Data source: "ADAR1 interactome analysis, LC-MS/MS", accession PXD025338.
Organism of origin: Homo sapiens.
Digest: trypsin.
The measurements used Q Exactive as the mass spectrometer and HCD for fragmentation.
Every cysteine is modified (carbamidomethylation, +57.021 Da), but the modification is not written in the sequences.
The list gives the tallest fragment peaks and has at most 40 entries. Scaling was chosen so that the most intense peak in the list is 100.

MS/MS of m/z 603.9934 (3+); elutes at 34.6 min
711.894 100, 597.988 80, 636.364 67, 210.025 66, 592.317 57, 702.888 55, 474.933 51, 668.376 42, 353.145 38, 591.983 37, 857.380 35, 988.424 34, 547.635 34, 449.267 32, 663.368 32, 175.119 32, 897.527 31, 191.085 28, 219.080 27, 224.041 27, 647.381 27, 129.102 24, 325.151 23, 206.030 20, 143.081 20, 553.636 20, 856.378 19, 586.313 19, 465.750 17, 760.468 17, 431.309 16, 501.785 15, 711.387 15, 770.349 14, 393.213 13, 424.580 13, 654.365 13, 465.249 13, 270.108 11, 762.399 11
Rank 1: QGTTPPIW(+31.99)HLTDKKR
Certainty: high, 85%
Competing matches: another sequence or form - very low, 15%
Elemental formula: C80H128N24O24 | Calculated mass: 1808.9533 Da | Precursor mass error: +2.8 ppm | Protein match: Double-stranded RNA-specific adenosine deaminase (ADAR, P55265) | Measured neutral mass: 1808.958 Da
Peak assignments:
y11++ 711.894
prec-H2O+++ 597.988
y11-H2O++ 702.888
y7++ 449.267
y10++ 663.368
y1 175.119
y7 897.527
y5 647.381
y6 760.468
y3 431.309
y10-H2O++ 654.365
b3-NH3 270.108